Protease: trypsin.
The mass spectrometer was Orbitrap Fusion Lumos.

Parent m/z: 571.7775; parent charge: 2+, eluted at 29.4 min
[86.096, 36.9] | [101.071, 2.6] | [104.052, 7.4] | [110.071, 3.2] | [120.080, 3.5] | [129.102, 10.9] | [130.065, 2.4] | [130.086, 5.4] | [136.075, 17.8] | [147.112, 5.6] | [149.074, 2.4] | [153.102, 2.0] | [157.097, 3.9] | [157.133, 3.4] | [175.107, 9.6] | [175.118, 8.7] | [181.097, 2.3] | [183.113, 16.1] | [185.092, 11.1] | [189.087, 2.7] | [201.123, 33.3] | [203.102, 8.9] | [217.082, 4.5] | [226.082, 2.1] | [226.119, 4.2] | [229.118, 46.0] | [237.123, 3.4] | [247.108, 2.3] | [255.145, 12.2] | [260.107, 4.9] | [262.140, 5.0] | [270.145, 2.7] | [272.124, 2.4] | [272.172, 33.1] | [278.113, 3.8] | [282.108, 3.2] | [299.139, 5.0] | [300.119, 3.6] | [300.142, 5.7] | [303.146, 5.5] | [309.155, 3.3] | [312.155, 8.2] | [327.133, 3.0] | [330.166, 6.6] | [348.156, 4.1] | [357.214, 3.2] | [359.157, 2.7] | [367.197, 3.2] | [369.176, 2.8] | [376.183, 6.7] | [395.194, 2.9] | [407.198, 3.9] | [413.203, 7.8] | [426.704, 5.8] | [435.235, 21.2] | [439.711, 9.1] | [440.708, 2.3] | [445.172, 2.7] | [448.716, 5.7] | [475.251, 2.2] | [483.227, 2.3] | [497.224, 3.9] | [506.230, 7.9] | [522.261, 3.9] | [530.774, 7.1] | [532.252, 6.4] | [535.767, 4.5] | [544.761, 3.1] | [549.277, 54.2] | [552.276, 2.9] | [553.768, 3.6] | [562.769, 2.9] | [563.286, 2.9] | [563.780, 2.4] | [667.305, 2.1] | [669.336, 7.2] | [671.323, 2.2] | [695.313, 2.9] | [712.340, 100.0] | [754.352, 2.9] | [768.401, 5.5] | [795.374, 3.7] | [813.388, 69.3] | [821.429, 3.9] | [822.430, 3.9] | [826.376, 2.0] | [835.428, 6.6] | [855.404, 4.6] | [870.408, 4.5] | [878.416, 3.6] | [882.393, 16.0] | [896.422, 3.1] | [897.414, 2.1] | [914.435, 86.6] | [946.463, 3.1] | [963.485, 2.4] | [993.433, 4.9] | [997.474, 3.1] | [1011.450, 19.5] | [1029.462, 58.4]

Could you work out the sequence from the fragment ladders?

At charge 2+, a precursor m/z of 571.7775 gives a neutral mass of 1141.540 Da.

y ions, from the C-terminus, starting at water plus a proton (19.018):
y1 175.118: +156.100 = R
y2 272.172: +97.054 = P
y3 435.235: +163.063 = Y
y4 549.277: +114.042 = N
y5 712.340: +163.063 = Y
y6 813.388: +101.048 = T
y7 914.435: +101.047 = T
y8 1029.462: +115.027 = D
Last y ion to whole peptide (MH+): 113.09 = L/I

b fragments, read from the N-terminus, starting with one proton (1.007):
b2 229.118: +228.111 = a gap (could be D + L/I, or E + V, or M + P, in either order)
b3 330.166: +101.048 = T

The match is the peptide LDTTYNYPR. Its calculated mass is 1141.540 Da. Note that the steps do not separate L from I.

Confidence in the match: confident
Interpreted peaks:
175.118 y1 +R
272.172 y2 +P
435.235 y3 +Y
549.277 y4 +N
712.340 y5 +Y
813.388 y6 +T
407.198 y6²⁺
914.435 y7 +T
1029.462 y8 +D
229.118 b2 +LD
330.166 b3 +T
255.145 y2-NH3
532.252 y4-NH3
695.313 y5-NH3
348.156 y5-NH3²⁺
795.374 y6-H2O
896.422 y7-H2O
897.414 y7-NH3
448.716 y7-H2O²⁺
1011.450 y8-H2O
506.230 y8-H2O²⁺
312.155 b3-H2O
413.203 b4-H2O
201.123 a2
562.769 parent-H2O²⁺
175.107 int. TT-CO
185.092 int. TT-H2O
189.087 int. DT-CO
203.102 int. TT
217.082 int. DT
278.113 int. YN
86.096 Imm-L/I
136.075 Imm-Y